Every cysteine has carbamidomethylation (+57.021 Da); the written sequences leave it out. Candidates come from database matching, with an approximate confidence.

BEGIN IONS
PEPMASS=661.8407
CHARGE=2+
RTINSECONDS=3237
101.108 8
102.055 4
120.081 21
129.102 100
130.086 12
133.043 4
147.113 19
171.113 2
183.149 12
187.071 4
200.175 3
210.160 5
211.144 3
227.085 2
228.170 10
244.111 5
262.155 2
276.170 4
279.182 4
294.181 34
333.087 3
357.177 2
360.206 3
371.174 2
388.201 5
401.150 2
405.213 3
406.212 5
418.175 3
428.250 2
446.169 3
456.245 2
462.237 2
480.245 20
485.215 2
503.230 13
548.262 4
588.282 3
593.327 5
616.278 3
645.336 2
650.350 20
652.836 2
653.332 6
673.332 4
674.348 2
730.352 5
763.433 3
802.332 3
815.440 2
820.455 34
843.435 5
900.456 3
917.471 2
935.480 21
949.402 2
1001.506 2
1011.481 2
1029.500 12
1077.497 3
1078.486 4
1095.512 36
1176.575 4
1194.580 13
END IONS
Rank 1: KVCN[Deamidated]GIGIGEFK
How sure: 0.99
Theoretical neutral mass: 1321.6700 Da; Error: -2.4 ppm; Cleavages seen: 11 of 11; Protein match: Epidermal growth factor receptor (EGFR, P00533); Residues: 335-346; Neutral mass: 1321.667 Da
Annotation: 147.113 y1+; 294.181 y2+; 480.245 y4+; 593.327 y5+; 650.350 y6+; 763.433 y7+; 820.455 y8+; 935.480 y9+; 1095.512 y10+; 548.262 y10++; 1194.580 y11+; 228.170 b2+; 388.201 b3+; 503.230 b4+; 673.332 b6+; 730.352 b7+; 843.435 b8+; 900.456 b9+; 1029.500 b10+; 1176.575 b11+; 129.102 y1-H2O+; 130.086 y1-NH3+; 276.170 y2-H2O+; 405.213 y3-H2O+; 462.237 y4-H2O+; 917.471 y9-H2O+; 1077.497 y10-H2O+; 1078.486 y10-NH3+; 210.160 b2-H2O+; 211.144 b2-NH3+; 371.174 b3-NH3+; 485.215 b4-H2O+; 1011.481 b10-H2O+; 101.108 a1+; 200.175 a2+; 360.206 a3+; 645.336 a6+; 815.440 a8+; 1001.506 a10+; 652.836 parent-H2O++; 653.332 parent-NH3++; 171.113 internal GI; 187.071 internal GE; 333.087 internal CN[Deamidated]G; 357.177 internal GIGE; 446.169 internal CN[Deamidated]GI; 102.055 imm. E; 120.081 imm. F; 133.043 imm. C(cam)

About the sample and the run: The biological source of the sample is Homo sapiens. Conditions of this sample: material: cells; genotype: EGFR Y998A; extract: EGFR immunoprecipitate; method: AP-MS, Q Exactive. The proteins underwent trypsin digestion. How were the ions fragmented? By HCD.